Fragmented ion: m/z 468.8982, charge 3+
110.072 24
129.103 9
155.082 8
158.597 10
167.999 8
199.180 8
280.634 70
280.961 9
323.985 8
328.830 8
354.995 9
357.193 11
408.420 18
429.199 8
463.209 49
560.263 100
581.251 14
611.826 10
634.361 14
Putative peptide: ILHHETNPGC[+57.0215]AR
Chance of being right: 0.60
Observed mass: 1403.673 Da
Matched peaks:
- 110.072: immonium H
- 155.082: internal-PG
- 199.180: a2
- 280.634: y5++
- 357.193: b6-H2O++
- 463.209: y4
- 560.263: y5
- 581.251: y10-NH3++

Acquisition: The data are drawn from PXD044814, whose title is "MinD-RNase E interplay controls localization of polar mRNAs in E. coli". Biological source: Escherichia coli. Experimental condition: strain: chi1488 (minicell-producing); material: minicells (cell poles); extract: anti-GFP pull-down of MS2-GFP-bound RNA, on-bead tryptic digest. The protein sample was treated with trypsin for digestion. The measurements were made on Q Exactive Plus. Processing: isotope clusters collapsed and converted to charge 1; other peaks left as measured.